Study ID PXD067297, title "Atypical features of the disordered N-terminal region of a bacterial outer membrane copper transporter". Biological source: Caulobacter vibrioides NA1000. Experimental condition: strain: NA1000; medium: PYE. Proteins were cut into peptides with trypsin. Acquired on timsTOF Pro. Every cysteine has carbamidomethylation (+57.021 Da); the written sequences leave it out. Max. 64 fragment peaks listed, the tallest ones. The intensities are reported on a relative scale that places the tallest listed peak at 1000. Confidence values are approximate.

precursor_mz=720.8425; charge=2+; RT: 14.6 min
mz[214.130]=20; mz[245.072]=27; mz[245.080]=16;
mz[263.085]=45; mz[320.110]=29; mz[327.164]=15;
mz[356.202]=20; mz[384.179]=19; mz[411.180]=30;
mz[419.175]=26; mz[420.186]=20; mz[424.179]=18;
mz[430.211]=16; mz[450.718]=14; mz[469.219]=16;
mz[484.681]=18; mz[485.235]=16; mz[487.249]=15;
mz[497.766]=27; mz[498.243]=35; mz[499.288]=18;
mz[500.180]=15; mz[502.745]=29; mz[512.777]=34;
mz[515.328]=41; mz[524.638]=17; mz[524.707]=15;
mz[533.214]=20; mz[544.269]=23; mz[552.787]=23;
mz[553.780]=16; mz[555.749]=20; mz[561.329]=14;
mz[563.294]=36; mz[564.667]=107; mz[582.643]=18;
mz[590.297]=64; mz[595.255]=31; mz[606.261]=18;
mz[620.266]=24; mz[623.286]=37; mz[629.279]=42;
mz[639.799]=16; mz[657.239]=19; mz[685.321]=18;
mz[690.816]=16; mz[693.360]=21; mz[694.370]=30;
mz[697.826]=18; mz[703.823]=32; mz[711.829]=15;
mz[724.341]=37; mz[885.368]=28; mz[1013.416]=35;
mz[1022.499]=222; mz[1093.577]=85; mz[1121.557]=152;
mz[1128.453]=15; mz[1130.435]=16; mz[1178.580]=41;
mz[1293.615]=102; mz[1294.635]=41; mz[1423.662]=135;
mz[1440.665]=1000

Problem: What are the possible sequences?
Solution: ALKDAGHNTNVGDE [99%]

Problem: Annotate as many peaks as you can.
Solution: 263.09 [y2] | 320.11 [y3] | 419.18 [y4] | 533.21 [y5] | 885.37 [y8] | 1013.42 [y10] | 1128.45 [y11] | 685.32 [y13++] | 499.29 [b5] | 693.36 [b7] | 1022.50 [b10] | 1121.56 [b11] | 1178.58 [b12] | 1293.62 [b13] | 245.08 [y2-H2O] | 620.27 [y12-NH3++] | 502.75 [b10-H2O++] | 1093.58 [a11] | 711.83 [precursor-H2O++] | 1440.67 [precursor]

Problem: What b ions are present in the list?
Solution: b5, b7, b10, b11, b12 and b13.

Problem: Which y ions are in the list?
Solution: y2, y3, y4, y5, y8, y10, y11 and y13.

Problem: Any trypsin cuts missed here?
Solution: 1 found, after K3.

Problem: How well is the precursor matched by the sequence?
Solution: The calculated m/z equals 720.8393; accordingly, the error equals +4.4 ppm.